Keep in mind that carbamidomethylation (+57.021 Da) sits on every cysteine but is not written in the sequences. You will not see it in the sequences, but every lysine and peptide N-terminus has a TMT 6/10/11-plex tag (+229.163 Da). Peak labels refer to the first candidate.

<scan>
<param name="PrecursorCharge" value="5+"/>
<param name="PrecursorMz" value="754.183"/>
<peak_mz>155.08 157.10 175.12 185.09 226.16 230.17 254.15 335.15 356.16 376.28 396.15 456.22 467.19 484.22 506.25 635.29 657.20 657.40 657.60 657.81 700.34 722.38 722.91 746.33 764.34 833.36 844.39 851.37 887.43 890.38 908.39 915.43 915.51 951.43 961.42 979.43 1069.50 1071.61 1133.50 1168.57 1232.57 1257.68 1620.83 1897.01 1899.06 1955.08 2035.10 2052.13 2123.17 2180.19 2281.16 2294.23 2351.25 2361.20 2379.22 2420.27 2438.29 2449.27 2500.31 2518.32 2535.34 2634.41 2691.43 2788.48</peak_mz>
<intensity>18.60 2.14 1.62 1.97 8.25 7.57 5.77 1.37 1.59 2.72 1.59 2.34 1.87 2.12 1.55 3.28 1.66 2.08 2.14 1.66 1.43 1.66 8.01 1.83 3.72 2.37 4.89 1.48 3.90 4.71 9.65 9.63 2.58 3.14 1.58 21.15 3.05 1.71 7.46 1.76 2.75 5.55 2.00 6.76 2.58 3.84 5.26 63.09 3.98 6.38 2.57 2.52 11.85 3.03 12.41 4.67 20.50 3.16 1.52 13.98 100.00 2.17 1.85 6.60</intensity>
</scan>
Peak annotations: y(1) = 376.28, y(6) = 915.51, y(7) = 1071.61, y(9) = 1257.68, y(11)++ = 722.38, y(14) = 1955.08, y(15) = 2052.13, y(16) = 2123.17, y(17) = 2180.19, y(18) = 2294.23, y(19) = 2351.25, y(20) = 2438.29, y(21) = 2535.34, y(22) = 2634.41, y(23) = 2691.43, y(24) = 2788.48, b(2) = 506.25, b(3) = 635.29, b(4) = 764.34, b(5) = 851.37, b(6) = 908.39, b(7) = 979.43, b(9) = 1133.50, b(10) = 1232.57, y(15)-NH3 = 2035.10, y(20)-H2O = 2420.27, y(21)-NH3 = 2518.32, b(4)-CH4SO = 700.34, b(4)-H2O = 746.33, b(5)-H2O = 833.36, b(6)-CH4SO = 844.39, b(6)-H2O = 890.38, b(7)-CH4SO = 915.43, b(7)-H2O = 961.42, b(9)-CH4SO = 1069.50, b(10)-CH4SO = 1168.57, a(7) = 951.43, internal PG = 155.08, internal GV = 157.10, internal PS = 185.09, internal PGV = 254.15, internal PSGN = 356.16, internal PSGNGA = 484.22, cleaved tag = 230.17
Top candidate: M[Oxidation]EEESGAPGVPSGNGAPGPKGEGERPAQNEK
Confidence in the match: 0.99
Not ruled out: none
Modified residues: oxidation on M1; Chemical formula: C149[13C]12H259N42[15N]3O56S; Explained intensity: 85%; Backbone bonds with an ion: 21 of 30; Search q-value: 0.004; Measured neutral mass: 3765.879 Da

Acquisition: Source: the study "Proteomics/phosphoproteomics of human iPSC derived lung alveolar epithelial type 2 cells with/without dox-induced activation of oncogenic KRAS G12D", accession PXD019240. Derived from Homo sapiens. Sample conditions: strain: iPSC line with NKX2-1 GFP and SFTPC tdTomato reporters; material: iPSC-derived alveolar epithelial type 2 cells; genotype: doxycycline-inducible KRAS G12D in AAVS1; extract: whole proteome; tmt mix: doxycycline vs vehicle. The enzyme used for digestion was trypsin. MS used: Q Exactive HF-X. Note that fragments of known charge are reported as if singly charged.